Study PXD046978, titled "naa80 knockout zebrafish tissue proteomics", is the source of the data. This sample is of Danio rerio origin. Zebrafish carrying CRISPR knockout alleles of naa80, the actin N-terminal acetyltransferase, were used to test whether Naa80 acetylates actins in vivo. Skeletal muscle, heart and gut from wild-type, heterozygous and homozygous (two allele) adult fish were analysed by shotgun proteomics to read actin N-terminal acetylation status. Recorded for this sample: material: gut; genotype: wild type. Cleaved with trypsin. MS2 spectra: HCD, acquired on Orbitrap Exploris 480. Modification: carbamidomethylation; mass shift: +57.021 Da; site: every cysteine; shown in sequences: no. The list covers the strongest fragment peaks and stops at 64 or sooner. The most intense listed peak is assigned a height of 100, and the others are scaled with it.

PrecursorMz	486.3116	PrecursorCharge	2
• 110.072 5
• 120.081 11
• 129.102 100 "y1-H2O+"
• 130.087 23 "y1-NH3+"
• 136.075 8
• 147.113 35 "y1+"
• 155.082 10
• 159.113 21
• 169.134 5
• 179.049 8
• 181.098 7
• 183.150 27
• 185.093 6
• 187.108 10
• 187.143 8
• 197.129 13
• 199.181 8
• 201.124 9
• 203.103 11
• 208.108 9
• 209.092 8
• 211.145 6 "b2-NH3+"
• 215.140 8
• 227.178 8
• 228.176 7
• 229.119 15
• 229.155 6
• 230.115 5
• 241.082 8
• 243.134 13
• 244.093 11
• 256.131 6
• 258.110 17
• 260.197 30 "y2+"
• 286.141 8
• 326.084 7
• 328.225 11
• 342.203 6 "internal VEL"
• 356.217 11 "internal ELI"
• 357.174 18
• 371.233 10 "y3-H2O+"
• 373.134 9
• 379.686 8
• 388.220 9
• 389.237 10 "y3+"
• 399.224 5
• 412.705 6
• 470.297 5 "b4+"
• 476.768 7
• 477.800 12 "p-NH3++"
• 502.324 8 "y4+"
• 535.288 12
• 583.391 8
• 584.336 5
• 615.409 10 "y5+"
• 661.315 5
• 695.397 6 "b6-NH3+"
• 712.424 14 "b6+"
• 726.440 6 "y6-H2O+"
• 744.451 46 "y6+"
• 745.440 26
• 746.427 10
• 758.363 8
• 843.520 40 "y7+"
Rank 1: KVELIEIK
How sure: 0.99
Modifications: none | Elemental formula: C45H82N10O13 | Mass error: +2.4 ppm | Share of listed intensity explained: 46% | Cleavages seen: 7 of 7 | Measured neutral mass: 970.609 Da | Order not shown by the fragments: none